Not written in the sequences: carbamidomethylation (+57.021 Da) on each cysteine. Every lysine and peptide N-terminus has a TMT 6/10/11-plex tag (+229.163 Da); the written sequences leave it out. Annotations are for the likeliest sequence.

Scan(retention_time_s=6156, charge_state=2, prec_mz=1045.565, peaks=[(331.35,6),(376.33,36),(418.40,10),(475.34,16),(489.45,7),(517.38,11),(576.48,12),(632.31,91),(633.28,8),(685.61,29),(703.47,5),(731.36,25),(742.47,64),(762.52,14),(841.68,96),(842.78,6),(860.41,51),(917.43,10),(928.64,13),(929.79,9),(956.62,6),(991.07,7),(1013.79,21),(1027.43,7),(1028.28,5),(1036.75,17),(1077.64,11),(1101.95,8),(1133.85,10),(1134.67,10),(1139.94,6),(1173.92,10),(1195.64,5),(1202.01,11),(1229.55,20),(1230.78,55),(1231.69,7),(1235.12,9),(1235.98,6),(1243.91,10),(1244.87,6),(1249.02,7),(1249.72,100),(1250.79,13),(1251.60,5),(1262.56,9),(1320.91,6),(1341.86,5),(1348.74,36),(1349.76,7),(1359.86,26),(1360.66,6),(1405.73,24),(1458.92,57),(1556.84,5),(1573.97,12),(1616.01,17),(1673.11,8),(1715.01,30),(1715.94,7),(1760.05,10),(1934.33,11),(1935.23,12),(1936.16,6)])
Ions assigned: 376.33 y1 +K, 475.34 y2 +V, 685.61 y4 +PL, 742.47 y5 +G, 841.68 y6 +V, 956.62 y7 +D, 1013.79 y8 +G, 1173.92 y9 +C, 1230.78 y10 +G, 1359.86 y11 +E, 1458.92 y12 +V, 1573.97 y13 +D, 1673.11 y14 +V, 1760.05 y15 +S, 331.35 b1 +T, 418.40 b2 +S, 517.38 b3 +V, 632.31 b4 +D, 731.36 b5 +V, 860.41 b6 +E, 917.43 b7 +G, 1077.64 b8 +C, 1134.67 b9 +G, 1249.72 b10 +D, 1348.74 b11 +V, 1405.73 b12 +G, 1616.01 b14 +PL, 1715.01 b15 +V, 1341.86 y11-H2O, 1556.84 y13-NH3, 489.45 a3, 703.47 a5, 1036.75 precursor-H2O++, 633.28 b4 isotope, 842.78 y6 isotope, 1250.79 b10 isotope, 1349.76 b11 isotope, 1715.94 b15 isotope
Top hit: TSVDVEGCGDVGPLVK (confidence 0.99)
Formula: C84[13C]8H154N20[15N]2O30S
Theoretical neutral mass: 2089.1131 Da
Species: Paratrimastix pyriformis
Observed mass: 2089.115 Da
Residues the ladder does not order: P13-L14

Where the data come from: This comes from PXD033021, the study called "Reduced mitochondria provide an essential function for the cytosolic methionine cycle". organism=Paratrimastix pyriformis. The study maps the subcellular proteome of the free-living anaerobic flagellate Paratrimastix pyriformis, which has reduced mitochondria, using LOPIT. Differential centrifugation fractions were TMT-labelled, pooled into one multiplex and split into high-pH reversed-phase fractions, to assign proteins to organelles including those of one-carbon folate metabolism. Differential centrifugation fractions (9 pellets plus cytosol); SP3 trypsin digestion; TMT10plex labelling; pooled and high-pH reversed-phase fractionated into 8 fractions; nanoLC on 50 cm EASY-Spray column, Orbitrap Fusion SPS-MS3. Conditions of this sample: material: cells; tmt channels: differential centrifugation subcellular fractions (LOPIT). The protein sample was treated with trypsin for digestion. The instrument was Orbitrap Fusion, and the fragmentation method was CID. Fragments were measured at unit resolution, so match them within 0.5 m/z.